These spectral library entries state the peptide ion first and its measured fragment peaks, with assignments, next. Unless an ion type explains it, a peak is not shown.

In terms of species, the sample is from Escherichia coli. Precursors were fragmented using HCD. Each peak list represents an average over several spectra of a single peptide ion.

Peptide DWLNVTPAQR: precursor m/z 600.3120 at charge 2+
- peak 84.045 I=13 = Imm-Q-NH3
- peak 86.097 I=100 = Imm-L/I
- peak 88.040 I=6 = a1
- peak 101.072 I=12 = Imm-Q
- peak 141.103 I=5 = PA-CO internal
- peak 159.093 I=10 = Imm-W
- peak 169.098 I=7 = PA internal
- peak 173.129 I=5 = VT-CO internal
- peak 175.120 I=32 = y1
- peak 183.114 I=5 = VT-H2O internal
- peak 186.125 I=8 = NV-CO internal
- peak 200.141 I=6 = LN-CO internal
- peak 201.124 I=7 = VT internal
- peak 214.120 I=6 = NV internal
- peak 228.135 I=18 = LN internal
- peak 274.120 I=69 = a2
- peak 284.103 I=22 = b2-H2O
- peak 302.115 I=87 = b2
- peak 415.199 I=10 = b3
- peak 454.244 I=10 = y4-NH3
- peak 471.270 I=46 = y4
- peak 572.318 I=58 = y5
- peak 628.312 I=6 = b5
- peak 671.387 I=32 = y6
- peak 768.405 I=8 = y7-NH3
- peak 785.430 I=73 = y7
- peak 881.489 I=6 = y8-NH3
- peak 898.514 I=37 = y8
Posterior probability: 99%

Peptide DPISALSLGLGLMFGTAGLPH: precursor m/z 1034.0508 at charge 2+
- peak 110.071 I=13 = Imm-H
- peak 120.081 I=7 = Imm-F
- peak 156.077 I=38 = y1
- peak 185.092 I=24 = a2
- peak 185.128 I=4 = AL internal
- peak 213.087 I=39 = b2
- peak 228.135 I=6 = GLG internal
- peak 235.119 I=39 = y2-H2O
- peak 242.150 I=4 = AGL internal
- peak 253.130 I=100 = y2
- peak 258.146 I=4 = SLG internal
- peak 298.176 I=18 = a3
- peak 308.161 I=15 = b3-H2O
- peak 326.171 I=26 = b3
- peak 369.214 I=12 = PISA internal
- peak 377.184 I=4 = FGTA internal
- peak 395.193 I=35 = b4-H2O
- peak 413.203 I=20 = b4
- peak 423.236 I=9 = y4
- peak 456.246 I=5 = a5
- peak 466.229 I=46 = b5-H2O
- peak 482.298 I=7 = PISAL internal
- peak 484.240 I=19 = b5
- peak 494.274 I=8 = y5
- peak 569.331 I=7 = a6
- peak 595.322 I=5 = y6
- peak 597.324 I=16 = b6
- peak 652.344 I=8 = y7
- peak 666.345 I=12 = b7-H2O
- peak 684.359 I=8 = b7
- peak 799.415 I=7 = y8
- peak 854.465 I=5 = b9
- peak 1100.566 I=7 = y11
- peak 1270.672 I=8 = y13
Posterior probability: 99%

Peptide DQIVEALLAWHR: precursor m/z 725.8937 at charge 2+
- peak 101.071 I=4 = Imm-Q
- peak 110.072 I=9 = Imm-H
- peak 159.092 I=5 = Imm-W
- peak 175.119 I=19 = y1
- peak 185.165 I=4 = IV-CO internal
- peak 199.180 I=11 = LL-CO internal
- peak 201.123 I=12 = VE-CO internal
- peak 213.160 I=4 = IV internal
- peak 216.098 I=4 = a2
- peak 226.082 I=6 = b2-H2O
- peak 227.066 I=8 = b2-NH3
- peak 227.175 I=6 = LL internal
- peak 229.118 I=13 = VE internal
- peak 244.093 I=100 = b2
- peak 312.181 I=8 = y2
- peak 357.177 I=39 = b3
- peak 456.245 I=7 = b4
- peak 498.257 I=12 = y3
- peak 547.808 I=4 = y9++
- peak 569.294 I=19 = y4
- peak 585.289 I=4 = b5
- peak 656.323 I=7 = b6
- peak 682.378 I=20 = y5
- peak 769.409 I=3 = b7
- peak 795.464 I=16 = y6
- peak 866.500 I=27 = y7
- peak 995.541 I=48 = y8
- peak 1094.610 I=46 = y9
- peak 1207.693 I=14 = y10
Posterior probability: 99%

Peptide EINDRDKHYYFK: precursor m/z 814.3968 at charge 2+
- peak 120.081 I=5 = Imm-F
- peak 129.102 I=36 = y1-H2O
- peak 130.086 I=10 = y1-NH3
- peak 136.076 I=19 = Imm-Y
- peak 147.113 I=33 = y1
- peak 215.139 I=33 = a2
- peak 276.169 I=10 = y2-H2O
- peak 294.181 I=77 = y2
- peak 299.138 I=6 = YY-CO internal
- peak 301.129 I=7 = HY internal
- peak 327.133 I=12 = YY internal
- peak 457.244 I=69 = y3
- peak 495.741 I=27 = b8-H2O++
- peak 577.271 I=14 = b9-H2O++
- peak 578.797 I=29 = y8++
- peak 586.278 I=36 = b9++
- peak 620.307 I=48 = y4
- peak 628.303 I=9 = b5
- peak 658.805 I=30 = b10-H2O++
- peak 667.810 I=73 = b10++
- peak 732.338 I=33 = b11-H2O++
- peak 741.344 I=100 = b11++
- peak 743.331 I=47 = b6
- peak 749.873 I=18 = y11++
- peak 757.367 I=26 = y5
- peak 871.427 I=38 = b7
- peak 885.461 I=21 = y6
- peak 980.483 I=5 = a8
- peak 990.471 I=15 = b8-H2O
- peak 1008.485 I=36 = b8
- peak 1143.552 I=23 = a9
- peak 1171.548 I=46 = b9
- peak 1306.612 I=14 = a10
- peak 1334.613 I=35 = b10
Posterior probability: 99%

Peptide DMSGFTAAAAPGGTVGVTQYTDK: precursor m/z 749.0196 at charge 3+
- peak 104.053 I=38 = Imm-M
- peak 120.081 I=14 = Imm-F
- peak 129.103 I=24 = y1-H2O
- peak 143.082 I=7 = AA internal
- peak 147.113 I=12 = y1
- peak 155.082 I=14 = PG internal
- peak 212.104 I=19 = PGG internal
- peak 214.119 I=9 = AAA internal
- peak 219.081 I=57 = a2
- peak 226.119 I=8 = APG internal
- peak 230.114 I=14 = TQ internal
- peak 244.130 I=13 = y2-H2O
- peak 247.076 I=25 = b2
- peak 262.140 I=12 = y2
- peak 285.156 I=9 = AAAA internal
- peak 297.157 I=6 = AAPG internal
- peak 313.151 I=19 = PGGT internal
- peak 334.108 I=6 = b3
- peak 363.188 I=21 = y3
- peak 373.119 I=7 = b4-H2O
- peak 412.220 I=7 = PGGTV internal
- peak 526.253 I=25 = y4
- peak 637.285 I=7 = y5-NH3
- peak 652.829 I=18 = y13-H2O++
- peak 654.312 I=13 = y5
- peak 661.835 I=32 = y13++
- peak 692.272 I=8 = b7-H2O
- peak 710.283 I=7 = b7
- peak 755.359 I=50 = y6
- peak 763.312 I=10 = b8-H2O
- peak 781.321 I=10 = b8
- peak 834.346 I=11 = b9-H2O
- peak 852.358 I=11 = b9
- peak 854.429 I=16 = y7
- peak 905.384 I=10 = b10-H2O
- peak 911.450 I=100 = y8
- peak 923.394 I=10 = b10
- peak 1010.519 I=23 = y9
- peak 1168.586 I=8 = y11
- peak 1225.608 I=18 = y12
- peak 1304.651 I=17 = y13-H2O
- peak 1322.664 I=37 = y13
Posterior probability: 99%